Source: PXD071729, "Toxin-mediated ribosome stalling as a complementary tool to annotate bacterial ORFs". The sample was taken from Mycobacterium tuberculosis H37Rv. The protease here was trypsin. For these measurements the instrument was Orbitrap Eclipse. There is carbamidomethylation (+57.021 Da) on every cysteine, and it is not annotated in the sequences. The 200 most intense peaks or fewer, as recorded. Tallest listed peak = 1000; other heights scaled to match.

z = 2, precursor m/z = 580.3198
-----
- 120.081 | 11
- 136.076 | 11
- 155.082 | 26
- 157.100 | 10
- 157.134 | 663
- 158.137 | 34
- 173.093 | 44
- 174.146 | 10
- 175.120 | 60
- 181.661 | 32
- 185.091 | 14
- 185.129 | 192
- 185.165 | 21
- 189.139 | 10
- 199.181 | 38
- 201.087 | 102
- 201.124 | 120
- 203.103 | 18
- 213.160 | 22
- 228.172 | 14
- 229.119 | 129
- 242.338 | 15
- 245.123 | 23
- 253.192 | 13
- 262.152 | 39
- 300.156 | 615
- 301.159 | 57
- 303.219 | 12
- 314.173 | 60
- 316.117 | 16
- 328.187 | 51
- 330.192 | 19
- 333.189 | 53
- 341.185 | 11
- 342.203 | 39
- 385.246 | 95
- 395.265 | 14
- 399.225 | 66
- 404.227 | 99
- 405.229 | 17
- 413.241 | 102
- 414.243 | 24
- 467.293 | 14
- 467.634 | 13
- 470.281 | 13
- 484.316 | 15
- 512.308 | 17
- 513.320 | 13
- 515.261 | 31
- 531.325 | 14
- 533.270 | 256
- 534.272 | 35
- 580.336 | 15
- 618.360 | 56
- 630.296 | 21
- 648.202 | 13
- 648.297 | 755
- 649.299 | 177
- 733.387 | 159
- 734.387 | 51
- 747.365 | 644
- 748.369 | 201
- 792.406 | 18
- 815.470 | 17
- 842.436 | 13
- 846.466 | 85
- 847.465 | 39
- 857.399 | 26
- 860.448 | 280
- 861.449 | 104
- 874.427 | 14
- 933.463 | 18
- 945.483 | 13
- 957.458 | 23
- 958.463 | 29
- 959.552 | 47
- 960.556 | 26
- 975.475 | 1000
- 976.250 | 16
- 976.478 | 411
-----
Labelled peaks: 173.093 is a2, 175.120 is y1, 201.087 is b2, 314.173 is b3, 513.320 is y5-H2O, 531.325 is y5, 618.360 is y6, 733.387 is y7, 734.387 is y7 isotope, 846.466 is y8, 847.465 is y8 isotope, 959.552 is y9, 960.556 is y9 isotope
Peptide call: AELIDSTVVGR
Reliability: 90%
Chemical formula: C49H86N14O18
Intensity explained: 10%
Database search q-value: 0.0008
Organism: Mycobacterium tuberculosis
Order taken from the database: A1-E2, T7-G10
Likely also present: AIDLVDEAASR [z=2] - 185.129 is b2, 262.152 is y2, 300.156 is b3, 333.189 is y3, 404.227 is y4, 413.241 is b4, 512.308 is b5, 533.270 is y5, 648.297 is y6, 747.365 is y7, 860.448 is y8, 975.475 is y9